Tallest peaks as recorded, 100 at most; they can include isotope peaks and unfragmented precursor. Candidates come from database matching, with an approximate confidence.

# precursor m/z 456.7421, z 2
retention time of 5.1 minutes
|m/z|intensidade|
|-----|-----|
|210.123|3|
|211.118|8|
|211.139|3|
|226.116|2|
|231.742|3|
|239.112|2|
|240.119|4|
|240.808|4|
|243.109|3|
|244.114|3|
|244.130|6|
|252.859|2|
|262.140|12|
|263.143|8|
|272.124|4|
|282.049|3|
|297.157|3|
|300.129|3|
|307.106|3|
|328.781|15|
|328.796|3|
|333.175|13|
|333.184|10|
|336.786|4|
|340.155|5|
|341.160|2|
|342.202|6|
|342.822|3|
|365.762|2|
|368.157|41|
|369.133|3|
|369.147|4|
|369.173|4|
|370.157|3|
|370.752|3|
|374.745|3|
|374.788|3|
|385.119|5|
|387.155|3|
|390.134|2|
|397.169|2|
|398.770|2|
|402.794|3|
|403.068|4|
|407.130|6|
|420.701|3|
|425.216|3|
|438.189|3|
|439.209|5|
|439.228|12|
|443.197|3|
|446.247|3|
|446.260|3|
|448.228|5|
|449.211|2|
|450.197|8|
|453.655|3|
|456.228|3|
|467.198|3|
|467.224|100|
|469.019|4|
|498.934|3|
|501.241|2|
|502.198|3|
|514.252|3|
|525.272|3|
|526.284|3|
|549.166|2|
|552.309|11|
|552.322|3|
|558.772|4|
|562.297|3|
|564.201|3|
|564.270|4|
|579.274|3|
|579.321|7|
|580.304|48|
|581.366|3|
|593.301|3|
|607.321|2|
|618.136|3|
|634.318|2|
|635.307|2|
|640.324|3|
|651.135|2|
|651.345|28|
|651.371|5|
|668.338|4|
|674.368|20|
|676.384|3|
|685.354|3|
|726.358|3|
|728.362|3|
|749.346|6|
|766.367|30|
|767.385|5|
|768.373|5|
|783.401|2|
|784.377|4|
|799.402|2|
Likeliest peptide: IDTHAIDK
Probability correct: 0.65
Other contenders: IDTHIADK [0.15]; something else [0.20]
The peaks leave doubt about the order of one residue pair.
Neutral mass: 911.470 Da
Identified fragments (first sequence): {"262.140": "y2+", "446.260": "y4+", "467.224": "b4+", "651.345": "b6+", "766.367": "b7+", "244.130": "y2-H2O+", "449.211": "b4-H2O+", "439.228": "a4+", "448.228": "precursor-NH3++"}

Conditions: The sample was prepared from Bos taurus. Sample details: material: pool of 4 embryos; time: 8-12 cell stage. The digestion used trypsin. Mass spectrometer used: timsTOF.